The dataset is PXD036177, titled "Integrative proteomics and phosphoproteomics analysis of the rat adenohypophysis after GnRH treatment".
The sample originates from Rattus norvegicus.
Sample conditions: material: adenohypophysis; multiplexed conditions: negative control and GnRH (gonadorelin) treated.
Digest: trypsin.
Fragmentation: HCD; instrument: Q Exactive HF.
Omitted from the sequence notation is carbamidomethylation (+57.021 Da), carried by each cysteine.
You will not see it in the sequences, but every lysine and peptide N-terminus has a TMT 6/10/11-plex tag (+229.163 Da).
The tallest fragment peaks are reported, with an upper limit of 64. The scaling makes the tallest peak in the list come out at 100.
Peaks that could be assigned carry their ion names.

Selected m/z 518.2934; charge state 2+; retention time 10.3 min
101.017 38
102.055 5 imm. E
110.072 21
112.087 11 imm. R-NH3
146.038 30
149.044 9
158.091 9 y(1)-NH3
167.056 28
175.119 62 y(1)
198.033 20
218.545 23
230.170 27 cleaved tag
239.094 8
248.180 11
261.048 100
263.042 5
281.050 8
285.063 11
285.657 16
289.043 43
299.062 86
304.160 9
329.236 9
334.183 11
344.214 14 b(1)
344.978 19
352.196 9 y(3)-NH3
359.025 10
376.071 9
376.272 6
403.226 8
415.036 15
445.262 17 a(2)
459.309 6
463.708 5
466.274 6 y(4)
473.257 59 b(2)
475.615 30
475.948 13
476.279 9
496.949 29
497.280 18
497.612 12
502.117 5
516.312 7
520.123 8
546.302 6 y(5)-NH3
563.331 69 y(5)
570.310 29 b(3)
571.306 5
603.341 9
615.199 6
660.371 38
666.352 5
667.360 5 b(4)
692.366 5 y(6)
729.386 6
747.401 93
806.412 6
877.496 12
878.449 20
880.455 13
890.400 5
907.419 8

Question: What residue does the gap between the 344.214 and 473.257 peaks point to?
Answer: The distance between the peaks is 129.043, which fits the residue mass of glutamate (E), 129.043.

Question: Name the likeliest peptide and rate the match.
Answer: NEPPPPR (confident, 98%)

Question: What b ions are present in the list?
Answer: b1, b2, b3 and b4.